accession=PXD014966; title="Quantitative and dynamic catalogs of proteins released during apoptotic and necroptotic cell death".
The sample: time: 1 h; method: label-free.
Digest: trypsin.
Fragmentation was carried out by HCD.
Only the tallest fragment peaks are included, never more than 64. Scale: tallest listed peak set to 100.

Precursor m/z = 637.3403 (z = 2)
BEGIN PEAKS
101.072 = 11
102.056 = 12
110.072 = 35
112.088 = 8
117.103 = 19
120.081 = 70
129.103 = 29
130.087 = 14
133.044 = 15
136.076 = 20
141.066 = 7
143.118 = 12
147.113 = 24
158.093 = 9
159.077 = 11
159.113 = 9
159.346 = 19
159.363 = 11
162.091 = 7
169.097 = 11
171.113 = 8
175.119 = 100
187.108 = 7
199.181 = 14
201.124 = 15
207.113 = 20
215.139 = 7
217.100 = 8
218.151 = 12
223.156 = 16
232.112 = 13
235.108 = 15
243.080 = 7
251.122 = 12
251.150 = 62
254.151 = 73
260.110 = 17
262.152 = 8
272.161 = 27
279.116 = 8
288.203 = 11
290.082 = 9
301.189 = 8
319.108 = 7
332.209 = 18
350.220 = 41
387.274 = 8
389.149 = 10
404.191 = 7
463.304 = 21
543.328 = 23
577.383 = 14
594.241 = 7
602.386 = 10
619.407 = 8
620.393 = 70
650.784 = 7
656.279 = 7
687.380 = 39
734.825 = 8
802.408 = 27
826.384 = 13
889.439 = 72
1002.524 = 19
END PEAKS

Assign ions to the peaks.
175.12	y1
254.15	b3-H2O
889.44	y9
687.38	y7
272.16	b3
802.41	y8
543.33	y5
1002.52	y10
159.08	b2
158.09	y1-NH3
262.15	y2
112.09	Imm-R-NH3
141.07	b2-H2O

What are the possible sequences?
GTLLSDGSPALSR [almost certain]
Probably co-isolated: VC(cam)EVC(cam)SAYLGLHDNDR [z=3] - b3 389.15, y3 404.19, y5 656.28, y7 826.38